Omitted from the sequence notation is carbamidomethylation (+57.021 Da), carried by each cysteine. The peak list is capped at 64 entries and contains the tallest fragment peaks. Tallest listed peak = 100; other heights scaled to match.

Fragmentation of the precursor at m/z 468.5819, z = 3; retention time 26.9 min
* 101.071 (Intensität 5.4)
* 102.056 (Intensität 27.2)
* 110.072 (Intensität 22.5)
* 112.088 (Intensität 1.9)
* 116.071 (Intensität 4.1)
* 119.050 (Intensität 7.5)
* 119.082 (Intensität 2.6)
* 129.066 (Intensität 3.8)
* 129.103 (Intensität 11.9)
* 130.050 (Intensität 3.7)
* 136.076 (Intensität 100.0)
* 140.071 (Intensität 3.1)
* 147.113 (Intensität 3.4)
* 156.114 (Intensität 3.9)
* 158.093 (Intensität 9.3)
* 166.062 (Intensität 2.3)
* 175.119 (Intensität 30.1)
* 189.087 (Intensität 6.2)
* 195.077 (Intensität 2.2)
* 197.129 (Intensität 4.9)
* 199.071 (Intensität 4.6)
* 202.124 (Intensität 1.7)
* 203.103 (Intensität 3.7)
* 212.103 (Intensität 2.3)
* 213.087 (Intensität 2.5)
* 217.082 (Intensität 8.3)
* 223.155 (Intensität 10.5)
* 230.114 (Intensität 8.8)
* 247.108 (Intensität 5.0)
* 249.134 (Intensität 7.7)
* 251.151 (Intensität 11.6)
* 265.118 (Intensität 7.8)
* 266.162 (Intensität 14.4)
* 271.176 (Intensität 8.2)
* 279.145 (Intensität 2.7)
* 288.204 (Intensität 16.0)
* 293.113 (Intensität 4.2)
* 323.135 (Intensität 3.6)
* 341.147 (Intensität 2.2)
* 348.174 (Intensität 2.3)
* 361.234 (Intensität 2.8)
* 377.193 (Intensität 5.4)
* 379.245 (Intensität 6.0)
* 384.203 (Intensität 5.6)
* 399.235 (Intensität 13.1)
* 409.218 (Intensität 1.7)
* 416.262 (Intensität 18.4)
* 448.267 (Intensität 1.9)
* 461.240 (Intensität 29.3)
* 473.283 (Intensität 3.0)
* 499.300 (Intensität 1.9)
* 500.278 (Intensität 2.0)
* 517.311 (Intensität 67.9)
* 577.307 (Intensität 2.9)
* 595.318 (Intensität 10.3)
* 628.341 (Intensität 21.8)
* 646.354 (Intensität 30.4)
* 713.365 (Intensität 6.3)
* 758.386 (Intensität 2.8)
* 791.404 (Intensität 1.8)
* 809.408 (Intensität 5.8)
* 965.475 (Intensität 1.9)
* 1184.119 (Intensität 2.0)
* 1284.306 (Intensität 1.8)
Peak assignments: 101.071 imm(Q), 102.056 imm(E), 110.072 imm(H), 112.088 imm(R-NH3), 136.076 imm(Y), 158.093 y1-NH3, 175.119 y1, 189.087 int. SE-CO, 199.071 int. SE-H2O, 212.103 int. TQ-H2O, 217.082 int. SE, 223.155 int. HI-CO, 230.114 int. TQ, 249.134 b2-NH3, 251.151 int. HI, 265.118 int. EY-CO, 266.162 b2, 271.176 y2-NH3, 288.204 y2, 293.113 int. EY, 361.234 b3-H2O, 379.245 b3, 399.235 y3-NH3, 416.262 y3, 448.267 b4-H2O, 499.300 y4-H2O, 500.278 y4-NH3, 517.311 y4, 577.307 b5-H2O, 595.318 b5, 628.341 y5-H2O, 646.354 y5, 758.386 b6, 791.404 y6-H2O
Sequences that fit:
1) KHISEYETQIR, 0.99
Mods: none | Molecular formula: C61H98N18O20 | Monoisotopic mass: 1402.7205 Da | Precursor error: +2.4 ppm | Explained intensity: 78% | Measured neutral mass: 1402.724 Da

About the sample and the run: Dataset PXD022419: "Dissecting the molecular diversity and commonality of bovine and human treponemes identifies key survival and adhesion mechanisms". Sample conditions: material: cell pellet. Protease: trypsin. What were the spectra measured on? Q Exactive.